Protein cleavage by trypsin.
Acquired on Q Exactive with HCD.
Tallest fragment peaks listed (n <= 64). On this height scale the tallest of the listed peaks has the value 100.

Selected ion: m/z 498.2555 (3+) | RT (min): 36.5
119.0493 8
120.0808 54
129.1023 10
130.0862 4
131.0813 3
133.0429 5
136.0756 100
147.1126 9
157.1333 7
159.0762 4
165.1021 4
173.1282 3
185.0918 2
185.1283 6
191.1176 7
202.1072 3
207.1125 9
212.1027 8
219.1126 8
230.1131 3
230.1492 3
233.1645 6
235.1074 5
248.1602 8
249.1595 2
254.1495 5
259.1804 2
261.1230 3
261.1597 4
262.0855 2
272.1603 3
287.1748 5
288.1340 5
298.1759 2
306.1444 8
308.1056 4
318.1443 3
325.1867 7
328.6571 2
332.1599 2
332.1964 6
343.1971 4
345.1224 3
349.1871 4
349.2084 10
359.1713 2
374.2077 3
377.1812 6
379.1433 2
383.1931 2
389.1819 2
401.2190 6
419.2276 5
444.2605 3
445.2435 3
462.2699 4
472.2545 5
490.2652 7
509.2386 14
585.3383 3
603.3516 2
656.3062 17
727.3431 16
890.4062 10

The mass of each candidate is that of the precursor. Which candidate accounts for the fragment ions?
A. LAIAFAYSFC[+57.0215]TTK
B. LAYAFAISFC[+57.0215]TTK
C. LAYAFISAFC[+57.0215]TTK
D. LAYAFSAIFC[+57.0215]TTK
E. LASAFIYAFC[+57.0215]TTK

Option: E; peptide: LASAFIYAFC[+57.0215]TTK.

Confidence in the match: 99%
Fragment assignments: 136.0756 imm. Y; 120.0808 imm. F; 656.3062 y5; 727.3431 y6; 509.2386 y4; 349.2084 y3; 129.1023 y1-H2O; 890.4062 y7; 207.1125 int YA-CO; 147.1126 y1; 306.1444 int SAF; 248.1602 y2; 212.1027 int ASA-H2O; 219.1126 int AF; 490.2652 b5; 325.1867 b4-H2O; 157.1333 a2; 191.1176 int AF-CO; 185.1283 b2; 233.1645 int FI-CO; 377.1812 int ASAF; 332.1964 int AFI; 133.0429 imm. C(cam); 235.1074 int YA; 472.2545 b5-H2O; 254.1495 b3-H2O; 419.2276 int SAFI; 288.1340 int SAF-H2O; 462.2699 a5; 343.1971 b4; 130.0862 y1-NH3; 308.1056 int FC[+57.0215]; 159.0762 int AS; 261.1597 int FI; 272.1603 b3; 230.1492 y2-H2O; 230.1131 int ASA; 585.3383 b6-H2O; 131.0813 int AS-CO; 379.1433 int AFC[+57.0215]; 262.0855 int C[+57.0215]T; 603.3516 b6; 328.6571 y5(2+)